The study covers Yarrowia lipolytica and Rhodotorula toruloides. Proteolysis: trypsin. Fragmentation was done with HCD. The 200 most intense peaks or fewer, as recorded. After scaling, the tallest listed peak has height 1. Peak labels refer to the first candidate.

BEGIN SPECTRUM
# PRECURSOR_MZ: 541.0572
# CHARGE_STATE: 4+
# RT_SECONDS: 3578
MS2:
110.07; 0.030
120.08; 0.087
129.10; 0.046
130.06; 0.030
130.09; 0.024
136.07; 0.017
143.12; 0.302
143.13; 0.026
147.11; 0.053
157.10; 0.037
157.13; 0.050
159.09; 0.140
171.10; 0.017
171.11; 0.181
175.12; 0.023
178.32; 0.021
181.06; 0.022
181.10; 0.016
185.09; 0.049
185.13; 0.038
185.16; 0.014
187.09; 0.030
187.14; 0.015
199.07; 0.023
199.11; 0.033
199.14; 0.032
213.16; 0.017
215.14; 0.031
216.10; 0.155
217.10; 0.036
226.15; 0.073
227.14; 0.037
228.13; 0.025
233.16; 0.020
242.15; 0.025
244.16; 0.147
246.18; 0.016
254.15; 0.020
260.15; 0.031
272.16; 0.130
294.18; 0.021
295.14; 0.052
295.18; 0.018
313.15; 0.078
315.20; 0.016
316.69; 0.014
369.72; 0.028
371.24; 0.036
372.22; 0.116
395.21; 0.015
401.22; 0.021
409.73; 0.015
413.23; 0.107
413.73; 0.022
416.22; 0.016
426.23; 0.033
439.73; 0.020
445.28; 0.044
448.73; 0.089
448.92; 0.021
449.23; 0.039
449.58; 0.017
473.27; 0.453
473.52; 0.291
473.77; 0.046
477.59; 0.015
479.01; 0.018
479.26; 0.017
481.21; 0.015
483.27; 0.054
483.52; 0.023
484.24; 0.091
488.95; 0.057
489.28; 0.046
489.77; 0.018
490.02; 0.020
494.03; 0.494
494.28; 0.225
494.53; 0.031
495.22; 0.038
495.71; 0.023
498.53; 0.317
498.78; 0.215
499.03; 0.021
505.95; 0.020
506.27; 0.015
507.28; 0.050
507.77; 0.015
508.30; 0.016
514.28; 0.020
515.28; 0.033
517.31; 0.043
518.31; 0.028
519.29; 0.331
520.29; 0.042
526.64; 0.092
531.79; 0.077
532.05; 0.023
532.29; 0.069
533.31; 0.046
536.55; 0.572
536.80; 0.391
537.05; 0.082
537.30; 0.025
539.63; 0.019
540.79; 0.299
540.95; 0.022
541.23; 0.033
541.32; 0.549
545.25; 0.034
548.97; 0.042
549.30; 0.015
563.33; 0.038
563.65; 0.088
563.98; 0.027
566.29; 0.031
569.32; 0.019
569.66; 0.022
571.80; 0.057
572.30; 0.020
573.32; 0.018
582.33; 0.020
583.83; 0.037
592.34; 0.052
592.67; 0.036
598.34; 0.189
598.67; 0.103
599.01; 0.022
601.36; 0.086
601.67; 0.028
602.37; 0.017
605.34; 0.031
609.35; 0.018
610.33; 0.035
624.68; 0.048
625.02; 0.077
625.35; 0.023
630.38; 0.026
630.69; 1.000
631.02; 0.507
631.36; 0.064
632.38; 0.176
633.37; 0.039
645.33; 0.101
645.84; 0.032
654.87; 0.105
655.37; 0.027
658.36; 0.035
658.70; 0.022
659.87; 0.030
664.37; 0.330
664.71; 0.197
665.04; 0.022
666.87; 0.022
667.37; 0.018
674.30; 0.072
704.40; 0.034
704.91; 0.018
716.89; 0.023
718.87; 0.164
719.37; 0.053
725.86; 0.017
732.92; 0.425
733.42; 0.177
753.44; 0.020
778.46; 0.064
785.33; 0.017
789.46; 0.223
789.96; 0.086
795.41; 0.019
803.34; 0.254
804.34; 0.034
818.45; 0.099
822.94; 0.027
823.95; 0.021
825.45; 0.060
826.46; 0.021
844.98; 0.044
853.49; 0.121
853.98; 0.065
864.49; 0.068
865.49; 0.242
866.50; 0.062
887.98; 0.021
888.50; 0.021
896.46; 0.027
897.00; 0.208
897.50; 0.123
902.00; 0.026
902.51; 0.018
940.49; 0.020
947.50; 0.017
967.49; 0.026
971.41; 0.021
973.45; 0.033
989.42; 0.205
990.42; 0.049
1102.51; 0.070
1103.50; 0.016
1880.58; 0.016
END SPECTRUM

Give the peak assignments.
110.07 = imm H | 129.10 = y1-H2O | 130.09 = y1-NH3 | 143.12 = a2 | 147.11 = y1 | 157.10 = int(GV) | 171.11 = b2 | 181.10 = int(TP-H2O) | 185.09 = int(PS) | 185.16 = int(VL-CO) | 187.14 = int(LT-CO) | 199.11 = int(TP) | 199.14 = int(VV) | 213.16 = int(VL) | 215.14 = int(LT) | 216.10 = int(SQ) | 217.10 = int(SQ) M+1 | 228.13 = int(QV) | 242.15 = int(QI) | 244.16 = a3 | 246.18 = y2 | 254.15 = b3-H2O | 272.16 = b3 | 295.14 = int(PSQ-H2O) | 313.15 = int(PSQ) | 369.72 = y7(2+) | 413.23 = y8(2+) | 413.73 = y8(2+) M+1 | 426.23 = int(PSQI) | 445.28 = y4 | 473.27 = y18(4+) | 473.52 = y18(4+) M+1 | 473.77 = y18(4+) M+2 | 488.95 = y14(3+) | 489.28 = y14(3+) M+1 | 498.53 = y19(4+) | 498.78 = y19(4+) M+1 | 499.03 = y19(4+) M+2 | 526.64 = y15(3+) | 536.55 = prec-H2O(4+) | 536.80 = prec-NH3(4+) | 537.05 = prec-NH3(4+) M+1 | 537.30 = prec-NH3(4+) M+2 | 566.29 = b6-H2O | 582.33 = int(PSQIGV) | 598.34 = y17(3+) | 598.67 = y17(3+) M+1 | 601.36 = y6 | 602.37 = y6 M+1 | 605.34 = y11(2+) | 630.69 = y18(3+) | 631.02 = y18(3+) M+1 | 631.36 = y18(3+) M+2 | 654.87 = y12(2+) | 659.87 = b13-H2O(2+) | 664.37 = y19(3+) | 664.71 = y19(3+) M+1 | 665.04 = y19(3+) M+2 | 704.40 = y13(2+) | 732.92 = y14(2+) | 733.42 = y14(2+) M+1 | 789.46 = y15(2+) | 789.96 = y15(2+) M+1 | 825.45 = y8 | 826.46 = y8 M+1 | 844.98 = y16-NH3(2+) | 897.00 = y17(2+) | 897.50 = y17(2+) M+1 | 940.49 = y9

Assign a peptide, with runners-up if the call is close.
#1 GLTPSQIGVVLRDSHGVAQVK (confidence 99%)
Likely co-fragmented peptide: KGETEEEWLFGAPK (3+), giving 315.20 = y3 | 372.22 = y4 | 416.22 = b4 | 519.29 = y5 | 545.25 = b5 | 632.38 = y6 | 674.30 = b6 | 803.34 = b7 | 989.42 = b8 | 1102.51 = b9